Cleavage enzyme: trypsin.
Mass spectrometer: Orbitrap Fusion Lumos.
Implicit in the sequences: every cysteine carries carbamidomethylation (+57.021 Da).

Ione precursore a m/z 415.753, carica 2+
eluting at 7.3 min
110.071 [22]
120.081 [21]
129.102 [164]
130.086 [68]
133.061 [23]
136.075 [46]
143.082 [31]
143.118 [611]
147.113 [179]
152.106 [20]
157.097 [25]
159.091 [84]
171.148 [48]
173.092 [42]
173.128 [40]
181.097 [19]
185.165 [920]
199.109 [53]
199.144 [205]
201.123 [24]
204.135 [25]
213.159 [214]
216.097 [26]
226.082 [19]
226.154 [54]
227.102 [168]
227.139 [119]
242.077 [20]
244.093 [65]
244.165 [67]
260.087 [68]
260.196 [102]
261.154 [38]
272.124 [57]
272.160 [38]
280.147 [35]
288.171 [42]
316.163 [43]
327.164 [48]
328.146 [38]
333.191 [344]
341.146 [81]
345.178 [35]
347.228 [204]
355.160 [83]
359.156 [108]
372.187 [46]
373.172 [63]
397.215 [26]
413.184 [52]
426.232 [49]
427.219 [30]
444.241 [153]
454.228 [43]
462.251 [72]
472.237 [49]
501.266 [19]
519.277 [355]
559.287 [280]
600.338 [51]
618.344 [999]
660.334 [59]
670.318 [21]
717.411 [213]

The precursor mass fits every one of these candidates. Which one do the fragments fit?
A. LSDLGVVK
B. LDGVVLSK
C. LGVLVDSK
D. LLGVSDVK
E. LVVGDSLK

Candidate E. The b and y ions that match come to 3 for A, 3 for B, 2 for C, 2 for D and 8 for E.

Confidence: 99%
Identified fragments: {"y_1-H2O": 129.102, "y_1-NH3": 130.086, "y_1": 147.113, "int(VG)": 157.097, "int(VV-CO)": 171.148, "int(SL-CO)": 173.128, "a_2": 185.165, "int(VV)": 199.144, "int(SL)": 201.123, "b_2": 213.159, "int(GDS-H2O)": 242.077, "int(GDS)": 260.087, "y_2": 260.196, "int(VGD)": 272.124, "y_3": 347.228, "int(VGDS)": 359.156, "int(GDSL)": 373.172, "y_4-H2O": 444.241, "y_4": 462.251, "y_5-H2O": 501.266, "y_5": 519.277, "y_6-H2O": 600.338, "y_6": 618.344, "y_7": 717.411}